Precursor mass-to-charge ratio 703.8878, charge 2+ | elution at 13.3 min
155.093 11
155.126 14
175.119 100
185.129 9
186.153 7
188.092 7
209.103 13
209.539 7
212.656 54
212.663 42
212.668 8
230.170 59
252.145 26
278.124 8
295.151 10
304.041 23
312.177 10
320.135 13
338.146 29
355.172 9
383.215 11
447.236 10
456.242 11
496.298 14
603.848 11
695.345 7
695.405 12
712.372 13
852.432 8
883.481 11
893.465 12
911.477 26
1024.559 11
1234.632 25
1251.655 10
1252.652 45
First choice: EAHK(tmt)SEIAHR
Est. probability: 0.99
Also possible: n/a
Molecular formula: C57[13C]4H100N19[15N]O18; Monoisotopic mass: 1405.7629 Da; Backbone bonds with an ion: 7 of 9; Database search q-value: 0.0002; Species: Mus musculus; Precursor neutral mass: 1405.761 Da; Stretches of unproven order: E1-A2, S5-E6
Peaks accounted for: y1 at 175.119, y2 at 312.177, y3 at 383.215, y4 at 496.298, y6 at 712.372, y8²⁺ at 603.848, b3 at 338.146, b4 at 695.405, b6 at 911.477, b6²⁺ at 456.242, b7 at 1024.559, y2-NH3 at 295.151, y6-NH3 at 695.345, b3-H2O at 320.135, b6-H2O at 893.465, b6-H2O²⁺ at 447.236, a6 at 883.481, internal IA at 185.129, internal AH at 209.103, intact tag at 230.170

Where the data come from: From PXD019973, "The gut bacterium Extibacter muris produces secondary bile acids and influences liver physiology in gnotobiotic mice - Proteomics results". The sample analysed here came from Mus musculus. Sample conditions: material: liver. The peptides come from proteins digested with trypsin. Instrument | Q Exactive HF.